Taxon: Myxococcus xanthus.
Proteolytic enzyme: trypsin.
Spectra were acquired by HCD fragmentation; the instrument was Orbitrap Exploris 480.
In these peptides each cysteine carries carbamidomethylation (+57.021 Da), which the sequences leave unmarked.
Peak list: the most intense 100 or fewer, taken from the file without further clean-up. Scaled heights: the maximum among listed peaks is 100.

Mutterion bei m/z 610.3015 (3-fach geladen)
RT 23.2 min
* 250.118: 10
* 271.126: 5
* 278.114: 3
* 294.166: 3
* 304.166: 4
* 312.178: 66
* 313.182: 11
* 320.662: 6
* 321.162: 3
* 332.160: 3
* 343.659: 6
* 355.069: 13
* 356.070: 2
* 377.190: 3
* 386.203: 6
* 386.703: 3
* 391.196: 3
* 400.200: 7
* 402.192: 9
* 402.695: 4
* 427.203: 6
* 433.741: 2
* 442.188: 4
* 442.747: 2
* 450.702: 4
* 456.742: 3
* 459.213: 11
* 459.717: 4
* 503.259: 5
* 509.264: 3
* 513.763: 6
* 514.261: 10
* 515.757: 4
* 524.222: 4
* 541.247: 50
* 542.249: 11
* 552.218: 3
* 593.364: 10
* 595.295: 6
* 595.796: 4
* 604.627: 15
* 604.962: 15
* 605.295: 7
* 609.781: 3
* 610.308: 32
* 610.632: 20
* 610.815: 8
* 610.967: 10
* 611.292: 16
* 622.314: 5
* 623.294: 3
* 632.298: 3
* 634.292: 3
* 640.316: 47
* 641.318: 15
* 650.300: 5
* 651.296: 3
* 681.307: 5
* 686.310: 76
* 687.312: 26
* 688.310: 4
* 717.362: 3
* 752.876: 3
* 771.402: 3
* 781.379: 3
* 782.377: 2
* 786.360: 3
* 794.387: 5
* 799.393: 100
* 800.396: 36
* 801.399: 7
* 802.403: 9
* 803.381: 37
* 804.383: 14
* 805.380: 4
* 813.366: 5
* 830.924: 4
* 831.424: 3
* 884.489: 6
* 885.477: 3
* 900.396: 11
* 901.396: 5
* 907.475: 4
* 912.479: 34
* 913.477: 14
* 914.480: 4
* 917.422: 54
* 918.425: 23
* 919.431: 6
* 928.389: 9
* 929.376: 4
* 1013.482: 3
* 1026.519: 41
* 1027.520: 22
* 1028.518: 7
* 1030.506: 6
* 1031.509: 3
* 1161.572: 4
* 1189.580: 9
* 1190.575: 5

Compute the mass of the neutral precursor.
1827.883 Da, i.e. (m/z − 1.00728) × 3.

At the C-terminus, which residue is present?
It is arginine (R).

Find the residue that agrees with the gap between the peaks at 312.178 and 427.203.
Gap: 115.025 | Match: aspartate (D) | Residue mass: 115.027

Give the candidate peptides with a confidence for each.
  LREDGDLLNYVNDHR, probability 99%

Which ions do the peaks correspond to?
{"799.39": "b7", "686.31": "b6", "312.18": "y2", "917.42": "y7", "541.25": "y4", "640.32": "y5", "1026.52": "b9", "803.38": "y6", "800.40": "b7 iso1", "912.48": "b8", "687.31": "b6 iso1", "918.43": "y7 iso1", "1027.52": "b9 iso1", "604.63": "parent-NH3(3+)", "641.32": "y5 iso1", "604.96": "parent-NH3(3+) iso1", "804.38": "y6 iso1", "913.48": "b8 iso1", "542.25": "y4 iso1", "900.40": "y7-NH3", "313.18": "y2 iso1", "459.21": "y7(2+)", "250.12": "internal-NY-CO", "514.26": "b4", "402.19": "y6(2+)", "1189.58": "b10", "400.20": "b7(2+)", "1028.52": "b9 iso2", "801.40": "b7 iso2", "605.30": "parent-NH3(3+) iso2", "919.43": "y7 iso2", "427.20": "y3", "320.66": "y5(2+)", "595.30": "b10(2+)", "343.66": "b6(2+)", "513.76": "b9(2+)", "1030.51": "y8", "1190.58": "b10 iso1", "271.13": "y4(2+)", "901.40": "y7-NH3 iso1", "688.31": "b6 iso2", "595.80": "b10(2+) iso1", "524.22": "y4-NH3", "459.72": "y7(2+) iso1", "402.70": "y6(2+) iso1", "515.76": "y8(2+)", "914.48": "b8 iso2", "805.38": "y6 iso2", "450.70": "y7-NH3(2+)", "623.29": "y5-NH3", "456.74": "b8(2+)", "771.40": "a7", "781.38": "b7-H2O", "1013.48": "y8-NH3", "278.11": "internal-NY", "294.17": "y2-H2O", "391.20": "b7-H2O(2+)", "1031.51": "y8 iso1", "321.16": "y5(2+) iso1", "782.38": "b7-H2O iso1"}

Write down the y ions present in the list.
y2, y3, y4, y5, y6, y7 and y8.

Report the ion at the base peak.
m/z 799.393 is assigned as b7, that is, the first 7 residues (LREDGDL), charge 1+.